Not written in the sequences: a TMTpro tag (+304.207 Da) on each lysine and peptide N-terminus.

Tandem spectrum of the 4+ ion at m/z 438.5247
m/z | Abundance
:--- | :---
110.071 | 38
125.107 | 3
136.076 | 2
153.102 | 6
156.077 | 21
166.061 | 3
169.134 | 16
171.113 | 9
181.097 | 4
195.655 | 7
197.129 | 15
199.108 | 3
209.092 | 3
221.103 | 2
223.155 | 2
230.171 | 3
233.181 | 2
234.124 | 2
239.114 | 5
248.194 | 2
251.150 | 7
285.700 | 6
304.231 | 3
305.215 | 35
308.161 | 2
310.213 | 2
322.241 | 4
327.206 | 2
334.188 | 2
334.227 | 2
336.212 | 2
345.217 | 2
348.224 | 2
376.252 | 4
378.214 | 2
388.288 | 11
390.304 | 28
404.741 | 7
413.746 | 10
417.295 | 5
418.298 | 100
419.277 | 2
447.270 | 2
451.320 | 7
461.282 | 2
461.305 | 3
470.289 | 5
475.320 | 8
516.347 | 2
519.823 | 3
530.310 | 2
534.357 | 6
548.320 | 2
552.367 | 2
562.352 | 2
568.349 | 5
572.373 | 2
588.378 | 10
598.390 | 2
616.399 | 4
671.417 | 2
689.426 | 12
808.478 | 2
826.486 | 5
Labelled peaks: y1 (156.077), y2 (588.378), y3 (689.426), y3++ (345.217), y4 (826.486), y4++ (413.746), y5++ (470.289), y6++ (519.823), y7++ (568.349), b1 (418.298), b3 (616.399), y3-H2O (671.417), y3-H2O++ (336.212), y4-H2O (808.478), y4-H2O++ (404.741), y5-H2O++ (461.282), b3-H2O (598.390), a1 (390.304), int PV-CO (169.134), int PT-CO (171.113), int PT-H2O (181.097), int PV (197.129), int PT (199.108), int HT-H2O (221.103), int IH-CO (223.155), int HT (239.114), int IH (251.150), int PVI (310.213), int PVIH (447.270), int TK-H2O (516.347), int TK (534.357), int PVIHT (548.320), imm H (110.071), tag ion (305.215)
Peptide call: IPTPVIHTKH
Probability: 99%
PTMs: only the fixed ones; Calculated monoisotopic mass: 1750.0751 Da; Bonds covered: 8 of 9; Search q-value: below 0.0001; Taxon: Homo sapiens; Precursor neutral mass: 1750.070 Da

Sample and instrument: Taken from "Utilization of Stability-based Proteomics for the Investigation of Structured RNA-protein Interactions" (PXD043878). Species: Homo sapiens. Sample details: strain: LNCaP; material: nuclear lysate. The proteins were cleaved with trypsin. MS/MS on Orbitrap Exploris 480, fragmentation by HCD.